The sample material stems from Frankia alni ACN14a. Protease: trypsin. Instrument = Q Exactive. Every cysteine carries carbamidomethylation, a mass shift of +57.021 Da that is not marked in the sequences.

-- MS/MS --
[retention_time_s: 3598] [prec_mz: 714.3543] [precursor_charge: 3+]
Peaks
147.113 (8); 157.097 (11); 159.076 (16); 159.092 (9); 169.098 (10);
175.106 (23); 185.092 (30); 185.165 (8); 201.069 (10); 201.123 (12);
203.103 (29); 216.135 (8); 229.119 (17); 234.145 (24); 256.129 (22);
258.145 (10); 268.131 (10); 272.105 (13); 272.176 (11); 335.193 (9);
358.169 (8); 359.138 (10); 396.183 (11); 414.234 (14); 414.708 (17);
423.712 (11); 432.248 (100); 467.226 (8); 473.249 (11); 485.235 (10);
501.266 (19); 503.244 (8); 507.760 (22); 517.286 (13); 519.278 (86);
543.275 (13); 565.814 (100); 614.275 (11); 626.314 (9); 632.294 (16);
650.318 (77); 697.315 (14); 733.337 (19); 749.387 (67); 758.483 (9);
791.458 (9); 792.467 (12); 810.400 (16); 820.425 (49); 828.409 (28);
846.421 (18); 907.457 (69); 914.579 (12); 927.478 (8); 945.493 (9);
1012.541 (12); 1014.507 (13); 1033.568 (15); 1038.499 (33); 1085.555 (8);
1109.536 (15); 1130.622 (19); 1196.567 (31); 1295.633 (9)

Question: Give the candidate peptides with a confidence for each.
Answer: TTASAAETLVSAMSAVMSPTSK (prob. 99%)

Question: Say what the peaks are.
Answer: 147.11 -> y1, 234.15 -> y2, 335.19 -> y3, 432.25 -> y4, 519.28 -> y5, 650.32 -> y6, 749.39 -> y7, 820.43 -> y8, 907.46 -> y9, 1038.50 -> y10, 1109.54 -> y11, 1196.57 -> y12, 1295.63 -> y13, 203.10 -> b2, 503.24 -> b6, 632.29 -> b7, 733.34 -> b8, 846.42 -> b9, 945.49 -> b10, 216.14 -> y2-H2O, 414.23 -> y4-H2O, 501.27 -> y5-H2O, 185.09 -> b2-H2O, 256.13 -> b3-H2O, 485.24 -> b6-H2O, 614.28 -> b7-H2O, 828.41 -> b9-H2O, 927.48 -> b10-H2O, 1014.51 -> b11-H2O, 1085.56 -> b12-H2O, 175.11 -> a2, 159.08 -> int. AS, 258.15 -> int. VSA

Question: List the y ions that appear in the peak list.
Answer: y1, y2, y3, y4, y5, y6, y7, y8, y9, y10, y11, y12 and y13.

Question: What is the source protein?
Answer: Polysaccharide chain length determinant N-terminal domain-containing protein (FRAAL6249, Q0RCF3), residues 284 to 305.